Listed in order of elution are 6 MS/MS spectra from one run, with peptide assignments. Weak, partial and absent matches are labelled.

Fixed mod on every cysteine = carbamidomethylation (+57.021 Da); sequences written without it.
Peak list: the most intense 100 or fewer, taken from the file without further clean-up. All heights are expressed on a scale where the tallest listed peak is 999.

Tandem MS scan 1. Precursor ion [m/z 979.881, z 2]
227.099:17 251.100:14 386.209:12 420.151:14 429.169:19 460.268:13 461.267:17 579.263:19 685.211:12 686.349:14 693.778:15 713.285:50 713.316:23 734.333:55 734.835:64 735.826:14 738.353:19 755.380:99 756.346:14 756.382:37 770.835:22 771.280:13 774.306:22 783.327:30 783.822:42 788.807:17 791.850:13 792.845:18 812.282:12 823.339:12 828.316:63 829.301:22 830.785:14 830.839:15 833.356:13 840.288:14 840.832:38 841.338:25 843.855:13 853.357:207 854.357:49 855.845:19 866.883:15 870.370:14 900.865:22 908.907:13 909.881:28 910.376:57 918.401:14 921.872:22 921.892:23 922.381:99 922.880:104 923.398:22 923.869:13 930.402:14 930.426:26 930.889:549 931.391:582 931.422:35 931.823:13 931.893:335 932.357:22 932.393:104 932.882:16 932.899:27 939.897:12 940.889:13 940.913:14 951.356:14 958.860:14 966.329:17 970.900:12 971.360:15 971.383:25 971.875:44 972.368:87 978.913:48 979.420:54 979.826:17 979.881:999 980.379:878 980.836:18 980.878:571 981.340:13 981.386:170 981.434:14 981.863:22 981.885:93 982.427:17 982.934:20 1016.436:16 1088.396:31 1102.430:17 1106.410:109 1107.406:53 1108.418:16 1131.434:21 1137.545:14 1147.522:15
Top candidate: YDDYRDYDS(ph)PERER (high, 99%)
Assigned peaks:
- 460.27: y3
- 686.35: y5
- 853.36: y6
- 1131.43: y8
- 783.33: y11(2+)
- 840.83: y12(2+)
- 713.29: b5
- 828.32: b6
- 1106.41: b8
- 755.38: y6-H3PO4
- 951.36: y7-NH3
- 734.33: y11-H3PO4(2+)
- 774.31: y11-H2O(2+)
- 791.85: y12-H3PO4(2+)
- 1088.40: b8-H2O
- 251.10: a2
- 930.89: prec-H3PO4(2+)
- 971.38: prec-NH3(2+)
- 979.88: prec(2+)
- 734.84: y11-H3PO4(2+) M+1
- 756.38: y6-H3PO4 M+1
- 783.82: y11(2+) M+1
- 841.34: y12(2+) M+1
- 854.36: y6 M+1
- 931.39: prec-H3PO4(2+) M+1
- 931.89: prec-H3PO4(2+) M+2
- 932.39: prec-H3PO4(2+) M+3
- 980.38: prec(2+) M+1
- 980.88: prec(2+) M+2
- 981.39: prec(2+) M+3
- 1107.41: b8 M+1
- 1108.42: b8 M+2

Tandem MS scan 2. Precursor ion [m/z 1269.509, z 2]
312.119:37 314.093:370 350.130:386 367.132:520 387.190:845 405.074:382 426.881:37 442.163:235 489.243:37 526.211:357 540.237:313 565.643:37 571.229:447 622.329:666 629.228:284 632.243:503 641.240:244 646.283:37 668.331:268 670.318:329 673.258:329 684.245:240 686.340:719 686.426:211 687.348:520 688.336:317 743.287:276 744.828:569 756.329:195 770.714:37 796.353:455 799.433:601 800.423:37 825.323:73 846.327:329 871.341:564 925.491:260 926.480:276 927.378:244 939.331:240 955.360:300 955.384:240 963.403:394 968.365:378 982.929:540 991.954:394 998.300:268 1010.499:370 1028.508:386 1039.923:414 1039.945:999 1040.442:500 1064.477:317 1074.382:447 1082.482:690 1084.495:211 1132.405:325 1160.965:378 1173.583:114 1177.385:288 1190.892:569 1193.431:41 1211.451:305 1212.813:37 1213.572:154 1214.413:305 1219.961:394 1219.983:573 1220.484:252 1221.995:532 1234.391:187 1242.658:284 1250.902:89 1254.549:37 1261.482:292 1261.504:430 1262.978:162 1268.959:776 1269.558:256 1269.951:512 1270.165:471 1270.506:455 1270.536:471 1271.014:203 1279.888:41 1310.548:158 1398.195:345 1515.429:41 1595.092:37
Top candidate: EDSQPGEQNDQGET(ph)GSLPGQQEK (low, 60%); alternatively EDSQPGEQNDQGETGS(ph)LPGQQEK (very low, 25%)
Assigned peaks (best match):
- 686.34: y6
- 799.43: y7
- 1310.55: y12
- 1039.95: y19(2+)
- 743.29: b7
- 871.34: b8
- 387.19: y3-NH3
- 668.33: y6-H2O
- 925.49: y9-H2O
- 314.09: b3-H2O
- 442.16: b4-H2O
- 968.37: b9-NH3
- 1211.45: b11-NH3
- 687.35: y6 M+1
- 1040.44: y19(2+) M+1

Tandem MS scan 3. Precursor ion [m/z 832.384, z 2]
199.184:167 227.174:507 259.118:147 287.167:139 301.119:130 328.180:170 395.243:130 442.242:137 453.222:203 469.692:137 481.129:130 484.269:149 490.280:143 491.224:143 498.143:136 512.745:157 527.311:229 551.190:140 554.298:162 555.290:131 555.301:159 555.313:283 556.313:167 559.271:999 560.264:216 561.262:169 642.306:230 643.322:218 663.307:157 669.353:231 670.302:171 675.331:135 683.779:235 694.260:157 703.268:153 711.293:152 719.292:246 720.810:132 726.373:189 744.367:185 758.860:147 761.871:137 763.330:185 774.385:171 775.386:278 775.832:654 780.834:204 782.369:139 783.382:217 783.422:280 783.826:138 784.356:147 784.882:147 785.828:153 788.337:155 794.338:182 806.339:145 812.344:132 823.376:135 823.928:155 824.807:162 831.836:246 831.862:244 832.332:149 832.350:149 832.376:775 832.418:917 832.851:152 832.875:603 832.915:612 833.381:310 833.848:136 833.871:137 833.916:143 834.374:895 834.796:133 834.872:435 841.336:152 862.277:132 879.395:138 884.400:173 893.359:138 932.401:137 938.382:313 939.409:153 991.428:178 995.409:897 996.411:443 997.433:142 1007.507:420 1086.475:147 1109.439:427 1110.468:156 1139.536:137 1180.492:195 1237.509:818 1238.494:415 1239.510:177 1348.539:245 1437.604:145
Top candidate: IIAEGANGPTT(ph)PEADK (fairly high, 90%); alternatively IIAEGANGPT(ph)TPEADK (very low, 5%)
Assigned peaks (best match):
- 559.27: y5
- 841.34: y7
- 938.38: y8
- 469.69: y8(2+)
- 995.41: y9
- 1109.44: y10
- 1180.49: y11
- 1237.51: y12
- 683.78: y13(2+)
- 1437.60: y14
- 719.29: y14(2+)
- 775.83: y15(2+)
- 227.17: b2
- 484.27: b5
- 555.31: b6
- 669.35: b7
- 726.37: b8
- 642.31: y6-H3PO4
- 1139.54: y12-H3PO4
- 1348.54: y13-H2O
- 670.30: y14-H3PO4(2+)
- 1007.51: b11-H3PO4
- 199.18: a2
- 783.38: prec-H3PO4(2+)
- 823.38: prec-H2O(2+)
- 832.38: prec(2+)
- 556.31: b6 M+1
- 832.88: prec(2+) M+1
- 833.38: prec(2+) M+2
- 996.41: y9 M+1

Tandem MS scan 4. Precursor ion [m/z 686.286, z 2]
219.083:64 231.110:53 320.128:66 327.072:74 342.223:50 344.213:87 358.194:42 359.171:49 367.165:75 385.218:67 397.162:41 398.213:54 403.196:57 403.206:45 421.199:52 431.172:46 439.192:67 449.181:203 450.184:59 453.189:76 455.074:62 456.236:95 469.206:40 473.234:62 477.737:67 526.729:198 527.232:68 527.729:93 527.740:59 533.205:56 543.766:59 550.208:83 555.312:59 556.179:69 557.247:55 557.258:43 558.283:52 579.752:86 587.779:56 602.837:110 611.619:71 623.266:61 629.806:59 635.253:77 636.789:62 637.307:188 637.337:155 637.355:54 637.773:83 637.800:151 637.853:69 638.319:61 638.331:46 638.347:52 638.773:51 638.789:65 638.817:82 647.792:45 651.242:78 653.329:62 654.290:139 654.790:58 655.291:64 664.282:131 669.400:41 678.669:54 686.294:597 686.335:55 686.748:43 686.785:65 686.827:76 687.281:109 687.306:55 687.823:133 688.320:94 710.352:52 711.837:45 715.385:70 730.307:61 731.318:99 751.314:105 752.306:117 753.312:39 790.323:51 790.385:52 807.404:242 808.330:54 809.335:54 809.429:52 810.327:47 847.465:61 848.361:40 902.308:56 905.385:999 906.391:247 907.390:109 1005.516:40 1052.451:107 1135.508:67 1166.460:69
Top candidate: M(ox)ATFPGPGSS(ph)PAR (medium, 70%); alternatively M(ox)ATFPGPGS(ph)SPAR (very low, 20%)
Assigned peaks (best match):
- 751.31: y7
- 808.33: y8
- 905.39: y9
- 453.19: y9(2+)
- 1052.45: y10
- 526.73: y10(2+)
- 219.08: b2
- 320.13: b3
- 653.33: y7-H3PO4
- 710.35: y8-H3PO4
- 790.32: y8-H2O
- 807.40: y9-H3PO4
- 477.74: y10-H3PO4(2+)
- 1135.51: y11-H2O
- 403.20: b4-CH4SO
- 449.18: b4-H2O
- 637.31: prec-H3PO4(2+)
- 654.29: prec-CH4SO(2+)
- 450.18: b4-H2O M+1
- 527.23: y10(2+) M+1
- 654.79: prec-CH4SO(2+) M+1
- 655.29: prec-CH4SO(2+) M+2
- 809.34: y8 M+1
- 906.39: y9 M+1
- 907.39: y9 M+2

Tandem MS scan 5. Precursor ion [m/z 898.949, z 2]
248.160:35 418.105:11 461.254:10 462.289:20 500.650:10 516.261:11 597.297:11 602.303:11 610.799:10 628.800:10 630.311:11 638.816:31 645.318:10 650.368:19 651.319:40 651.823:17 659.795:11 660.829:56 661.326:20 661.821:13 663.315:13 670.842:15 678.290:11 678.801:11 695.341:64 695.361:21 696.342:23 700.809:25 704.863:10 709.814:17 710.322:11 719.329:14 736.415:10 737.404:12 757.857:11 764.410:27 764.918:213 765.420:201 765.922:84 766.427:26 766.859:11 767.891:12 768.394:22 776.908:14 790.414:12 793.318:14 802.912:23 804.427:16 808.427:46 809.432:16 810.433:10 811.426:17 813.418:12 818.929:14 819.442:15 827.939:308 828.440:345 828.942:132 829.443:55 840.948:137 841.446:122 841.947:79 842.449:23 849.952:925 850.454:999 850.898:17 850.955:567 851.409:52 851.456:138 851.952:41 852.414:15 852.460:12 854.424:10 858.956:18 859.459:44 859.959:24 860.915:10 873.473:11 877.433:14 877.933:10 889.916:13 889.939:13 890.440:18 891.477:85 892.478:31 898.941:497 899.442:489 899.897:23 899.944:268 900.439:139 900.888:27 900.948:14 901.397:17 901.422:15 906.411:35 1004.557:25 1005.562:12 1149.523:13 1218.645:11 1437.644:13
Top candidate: TS(ph)PGRVDLPGSSTTLTK (fairly high, 95%)
Assigned peaks:
- 248.16: y2
- 462.29: y4
- 650.37: y6
- 737.40: y7
- 891.48: y9
- 1004.56: y10
- 1218.65: y12
- 764.92: y15(2+)
- 678.29: b6
- 793.32: b7
- 906.41: b8
- 873.47: y9-H2O
- 695.34: b7-H3PO4
- 808.43: b8-H3PO4
- 659.80: b13-NH3(2+)
- 709.81: b14-H2O(2+)
- 766.86: b15-NH3(2+)
- 776.91: b16-H3PO4(2+)
- 849.95: prec-H3PO4(2+)
- 889.94: prec-H2O(2+)
- 890.44: prec-NH3(2+)
- 898.94: prec(2+)
- 696.34: b7-H3PO4 M+1
- 710.32: b14-H2O(2+) M+1
- 765.42: y15(2+) M+1
- 765.92: y15(2+) M+2
- 766.43: y15(2+) M+3
- 809.43: b8-H3PO4 M+1
- 810.43: b8-H3PO4 M+2
- 850.45: prec-H3PO4(2+) M+1
- 850.96: prec-H3PO4(2+) M+2
- 851.46: prec-H3PO4(2+) M+3
- 892.48: y9 M+1
- 899.44: prec(2+) M+1
- 899.94: prec(2+) M+2
- 900.44: prec(2+) M+3
- 1005.56: y10 M+1

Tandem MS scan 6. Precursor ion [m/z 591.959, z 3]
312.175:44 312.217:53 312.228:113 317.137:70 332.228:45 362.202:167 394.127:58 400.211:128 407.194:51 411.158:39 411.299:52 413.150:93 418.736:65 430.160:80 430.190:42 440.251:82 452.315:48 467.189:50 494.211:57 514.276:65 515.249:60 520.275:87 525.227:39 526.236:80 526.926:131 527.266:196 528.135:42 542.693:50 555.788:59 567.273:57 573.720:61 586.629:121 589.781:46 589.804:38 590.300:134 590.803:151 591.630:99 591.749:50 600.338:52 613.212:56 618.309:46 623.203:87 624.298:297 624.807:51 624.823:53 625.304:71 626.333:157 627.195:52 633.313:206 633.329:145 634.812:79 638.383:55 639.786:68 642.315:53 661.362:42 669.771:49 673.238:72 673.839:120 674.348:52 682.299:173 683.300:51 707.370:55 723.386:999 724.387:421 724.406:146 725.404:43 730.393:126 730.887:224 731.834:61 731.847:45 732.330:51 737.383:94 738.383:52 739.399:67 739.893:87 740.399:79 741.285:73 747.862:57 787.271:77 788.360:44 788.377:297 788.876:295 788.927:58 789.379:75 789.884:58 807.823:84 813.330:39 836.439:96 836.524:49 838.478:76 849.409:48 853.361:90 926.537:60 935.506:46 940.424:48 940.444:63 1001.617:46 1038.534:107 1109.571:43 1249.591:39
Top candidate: VVLVSS(ph)ASDIPVQSHR (medium, 80%); alternatively VVLVS(ph)SASDIPVQSHR (very low, 15%)
Assigned peaks (best match):
- 312.18: y2
- 527.27: y4
- 626.33: y5
- 723.39: y6
- 362.20: y6(2+)
- 418.74: y7(2+)
- 1038.53: y9
- 1109.57: y10
- 682.30: y12(2+)
- 731.83: y13(2+)
- 788.38: y14(2+)
- 312.23: b3
- 411.30: b4
- 589.80: y11-H3PO4(2+)
- 633.31: y12-H3PO4(2+)
- 739.40: y14-H3PO4(2+)
- 788.93: y15-H3PO4(2+)
- 638.38: b7-H3PO4
- 467.19: internal-LVSS(ph)
- 724.39: y6 M+1
- 732.33: y13(2+) M+1
- 788.88: y14(2+) M+1
- 789.38: y14(2+) M+2
- 789.88: y14(2+) M+3

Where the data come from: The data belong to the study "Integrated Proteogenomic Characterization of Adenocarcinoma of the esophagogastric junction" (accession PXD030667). The specimen is from Homo sapiens. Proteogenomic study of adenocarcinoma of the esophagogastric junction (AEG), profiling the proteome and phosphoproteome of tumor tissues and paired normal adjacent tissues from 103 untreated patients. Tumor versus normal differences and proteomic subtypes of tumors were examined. Enzyme: trypsin. The instrument used was autoflex.